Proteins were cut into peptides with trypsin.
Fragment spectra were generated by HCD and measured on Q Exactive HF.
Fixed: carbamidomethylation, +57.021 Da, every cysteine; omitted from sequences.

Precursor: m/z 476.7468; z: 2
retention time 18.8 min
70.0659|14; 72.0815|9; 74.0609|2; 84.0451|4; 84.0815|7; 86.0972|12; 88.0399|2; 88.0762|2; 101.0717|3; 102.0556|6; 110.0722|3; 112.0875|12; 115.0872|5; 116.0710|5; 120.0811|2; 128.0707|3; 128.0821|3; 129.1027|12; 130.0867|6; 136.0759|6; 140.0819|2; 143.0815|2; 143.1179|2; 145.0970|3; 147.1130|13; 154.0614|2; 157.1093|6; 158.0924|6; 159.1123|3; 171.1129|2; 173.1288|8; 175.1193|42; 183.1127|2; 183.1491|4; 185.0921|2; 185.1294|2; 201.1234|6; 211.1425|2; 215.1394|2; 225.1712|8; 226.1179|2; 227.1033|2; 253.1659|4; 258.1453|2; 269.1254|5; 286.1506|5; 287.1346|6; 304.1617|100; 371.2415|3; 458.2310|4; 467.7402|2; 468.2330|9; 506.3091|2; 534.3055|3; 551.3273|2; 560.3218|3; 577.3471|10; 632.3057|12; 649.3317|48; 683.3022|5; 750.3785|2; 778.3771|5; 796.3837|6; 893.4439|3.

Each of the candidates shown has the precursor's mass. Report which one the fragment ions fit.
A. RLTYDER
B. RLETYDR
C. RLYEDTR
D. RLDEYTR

A (RLTYDER). In terms of matched b and y ions, the counts are 8 for A, 4 for B, 4 for C and 4 for D.

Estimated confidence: high, 99%
Marked peaks: 74.0609 (Imm-T), 84.0451 (Imm-E-H2O), 86.0972 (Imm-L/I), 88.0399 (Imm-D), 102.0556 (Imm-E), 112.0875 (Imm-R-NH3), 136.0759 (Imm-Y), 157.1093 (y1-H2O), 158.0924 (y1-NH3), 175.1193 (y1), 215.1394 (int LT), 253.1659 (b2-NH3), 286.1506 (y2-H2O), 287.1346 (y2-NH3), 304.1617 (y2), 371.2415 (b3), 467.7402 (parent-H2O(2+)), 468.2330 (parent-NH3(2+)), 506.3091 (a4), 534.3055 (b4), 632.3057 (b5-NH3), 649.3317 (b5), 683.3022 (y5), 750.3785 (a6), 778.3771 (b6), 796.3837 (y6)